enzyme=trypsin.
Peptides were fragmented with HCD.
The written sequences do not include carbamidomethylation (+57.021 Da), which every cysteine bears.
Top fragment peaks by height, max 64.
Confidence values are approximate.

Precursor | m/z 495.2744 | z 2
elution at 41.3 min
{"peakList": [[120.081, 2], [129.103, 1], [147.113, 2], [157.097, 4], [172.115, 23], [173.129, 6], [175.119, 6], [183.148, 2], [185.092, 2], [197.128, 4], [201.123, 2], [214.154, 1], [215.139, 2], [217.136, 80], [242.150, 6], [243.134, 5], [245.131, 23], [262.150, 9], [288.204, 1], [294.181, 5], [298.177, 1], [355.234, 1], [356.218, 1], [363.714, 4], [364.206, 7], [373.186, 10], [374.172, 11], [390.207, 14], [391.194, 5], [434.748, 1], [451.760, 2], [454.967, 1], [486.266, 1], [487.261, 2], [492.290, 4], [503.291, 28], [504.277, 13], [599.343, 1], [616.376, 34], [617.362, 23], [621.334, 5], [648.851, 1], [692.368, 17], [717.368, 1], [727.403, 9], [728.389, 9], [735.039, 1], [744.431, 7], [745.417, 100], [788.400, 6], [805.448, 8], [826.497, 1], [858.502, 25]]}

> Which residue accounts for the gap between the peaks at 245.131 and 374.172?
Spacing 129.041 -> glutamine (Q) with deamidation, residue mass 129.043.

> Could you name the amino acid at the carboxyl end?
That is arginine (R).

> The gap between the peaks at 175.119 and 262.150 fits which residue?
The residue mass of serine (S) is 87.032, which matches the gap of 87.031.

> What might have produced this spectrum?
MLQ(deam)LIQSR - very high

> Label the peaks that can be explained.
  745.417 y6
  217.136 a2
  616.376 y5
  503.291 y4
  858.502 y7
  245.131 b2
  390.207 y3
  374.172 b3
  373.186 y3-NH3
  262.150 y2
  727.403 y6-H2O
  728.389 b6
  364.206 y6-H2O^2+
  175.119 y1
  242.150 internal IQ
  243.134 internal LQ(deam)
  215.139 internal LQ(deam)-CO
  487.261 b4
  486.266 precursor-H2O^2+
  355.234 internal LIQ
  214.154 internal IQ-CO
  356.218 internal LQ(deam)L
  599.343 y5-NH3

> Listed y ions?
y1, y2, y3, y4, y5, y6 and y7.

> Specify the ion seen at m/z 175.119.
Assignment for m/z 175.119: y1, i.e. the last residue (R), charge 1+.

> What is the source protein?
Endoplasmic reticulum-Golgi intermediate compartment protein 2 (ERGIC2, Q96RQ1), residues 126 to 133.